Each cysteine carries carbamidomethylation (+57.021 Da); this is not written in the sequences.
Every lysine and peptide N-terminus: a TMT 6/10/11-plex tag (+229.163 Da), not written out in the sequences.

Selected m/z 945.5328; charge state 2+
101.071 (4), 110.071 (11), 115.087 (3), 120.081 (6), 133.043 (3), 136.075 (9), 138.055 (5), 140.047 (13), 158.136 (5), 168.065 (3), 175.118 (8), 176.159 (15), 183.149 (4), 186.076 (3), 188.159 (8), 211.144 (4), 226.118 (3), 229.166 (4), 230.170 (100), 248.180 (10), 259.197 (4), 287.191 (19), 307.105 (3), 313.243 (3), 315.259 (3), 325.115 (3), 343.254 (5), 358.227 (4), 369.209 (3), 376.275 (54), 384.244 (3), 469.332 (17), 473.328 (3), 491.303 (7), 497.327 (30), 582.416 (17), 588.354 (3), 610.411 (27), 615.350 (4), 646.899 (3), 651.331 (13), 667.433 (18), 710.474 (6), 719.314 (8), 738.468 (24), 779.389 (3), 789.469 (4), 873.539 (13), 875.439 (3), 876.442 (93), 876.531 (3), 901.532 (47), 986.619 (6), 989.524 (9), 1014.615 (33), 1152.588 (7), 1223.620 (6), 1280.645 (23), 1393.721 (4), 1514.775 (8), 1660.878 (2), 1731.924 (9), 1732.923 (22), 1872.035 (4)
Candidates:
* GPLIGAYIPQCDK 0.99
Chemical formula: C80[13C]8H142N18[15N]2O23S
Calculated mass: 1889.0487 Da
Explained intensity: 78%
From protein: Thyroglobulin type-1 domain-containing protein (NEMVEDRAFT_v1g111823, A7SB04)
Stretches of unproven order: none
Assigned peaks:
101.071 4 immonium Q
110.071 11 n/a
115.087 3 n/a
120.081 6 n/a
133.043 3 immonium C(cam)
136.075 9 immonium Y
138.055 5 n/a
140.047 13 n/a
158.136 5 n/a
168.065 3 n/a
175.118 8 n/a
176.159 15 n/a
183.149 4 internal PL-CO
186.076 3 n/a
188.159 8 n/a
211.144 4 internal PL
226.118 3 internal PQ
229.166 4 n/a
230.170 100 intact tag
248.180 10 n/a
259.197 4 a1
287.191 19 b1
307.105 3 n/a
313.243 3 n/a
315.259 3 n/a
325.115 3 n/a
343.254 5 n/a
358.227 4 n/a
369.209 3 n/a
376.275 54 y1
384.244 3 b2
469.332 17 a3
473.328 3 n/a
491.303 7 y2
497.327 30 b3
582.416 17 a4
588.354 3 n/a
610.411 27 b4
615.350 4 internal PLIGAY
646.899 3 n/a
651.331 13 y3
667.433 18 b5
710.474 6 a6
719.314 8 n/a
738.468 24 b6
779.389 3 y4
789.469 4 n/a
873.539 13 a7
875.439 3 n/a
876.442 93 y5
876.531 3 n/a
901.532 47 b7
986.619 6 a8
989.524 9 y6
1014.615 33 b8
1152.588 7 y7
1223.620 6 y8
1280.645 23 y9
1393.721 4 y10
1514.775 8 b12
1660.878 2 n/a
1731.924 9 n/a
1732.923 22 n/a
1872.035 4 n/a

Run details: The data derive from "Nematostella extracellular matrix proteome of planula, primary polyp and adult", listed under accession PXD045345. Biological source: Nematostella vectensis. Sample details: material: decellularized mesoglea (extracellular matrix). Digestion: trypsin. Source instrument: Q Exactive.